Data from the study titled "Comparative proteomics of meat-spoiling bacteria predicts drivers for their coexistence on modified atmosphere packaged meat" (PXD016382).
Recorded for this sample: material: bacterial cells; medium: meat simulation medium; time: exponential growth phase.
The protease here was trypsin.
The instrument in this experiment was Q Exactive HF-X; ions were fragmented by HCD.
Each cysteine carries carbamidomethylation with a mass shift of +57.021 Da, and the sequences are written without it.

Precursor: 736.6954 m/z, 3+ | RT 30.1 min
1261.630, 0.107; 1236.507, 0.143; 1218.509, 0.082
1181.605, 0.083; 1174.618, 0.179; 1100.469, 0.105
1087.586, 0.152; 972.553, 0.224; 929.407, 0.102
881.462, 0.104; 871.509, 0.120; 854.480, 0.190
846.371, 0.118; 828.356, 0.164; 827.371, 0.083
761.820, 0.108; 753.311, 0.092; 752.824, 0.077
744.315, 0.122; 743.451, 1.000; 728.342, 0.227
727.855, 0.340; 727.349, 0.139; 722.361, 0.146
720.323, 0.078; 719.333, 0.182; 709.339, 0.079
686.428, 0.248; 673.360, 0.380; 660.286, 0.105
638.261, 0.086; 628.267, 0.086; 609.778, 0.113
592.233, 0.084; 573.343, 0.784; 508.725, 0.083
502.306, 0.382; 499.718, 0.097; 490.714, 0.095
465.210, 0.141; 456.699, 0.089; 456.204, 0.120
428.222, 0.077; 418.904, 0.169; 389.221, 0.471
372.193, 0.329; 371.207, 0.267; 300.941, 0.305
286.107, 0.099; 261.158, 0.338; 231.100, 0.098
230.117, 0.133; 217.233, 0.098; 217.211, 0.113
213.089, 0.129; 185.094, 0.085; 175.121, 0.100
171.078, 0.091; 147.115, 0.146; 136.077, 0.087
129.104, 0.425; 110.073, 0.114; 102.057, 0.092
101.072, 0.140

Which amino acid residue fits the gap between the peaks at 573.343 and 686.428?
Subtraction gives 113.085, which matches the residue mass of leucine or isoleucine (L/I) (113.084).

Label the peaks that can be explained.
101.072 -> immonium Q, 102.057 -> a1, 129.104 -> y1-H2O, 147.115 -> y1, 213.089 -> b2-H2O, 230.117 -> internal TQ, 231.100 -> b2, 261.158 -> y2, 371.207 -> y3-H2O, 372.193 -> y3-NH3, 389.221 -> y3, 428.222 -> b4-H2O, 465.210 -> b9-H2O++, 502.306 -> y4, 508.725 -> b10-H2O++, 573.343 -> y5, 660.286 -> b13-H2O++, 686.428 -> y6, 743.451 -> y7, 752.824 -> b15-H2O++, 753.311 -> b15-NH3++, 761.820 -> b15++, 828.356 -> b8-H2O, 846.371 -> b8, 854.480 -> y8-NH3, 871.509 -> y8, 929.407 -> b9-H2O, 972.553 -> y9, 1087.586 -> y10, 1174.618 -> y11, 1218.509 -> b12-H2O, 1236.507 -> b12

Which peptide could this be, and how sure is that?
ETSKNDGNTSSDTQGLAIQNK (almost certain)

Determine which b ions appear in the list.
b2, b8, b12 and b15.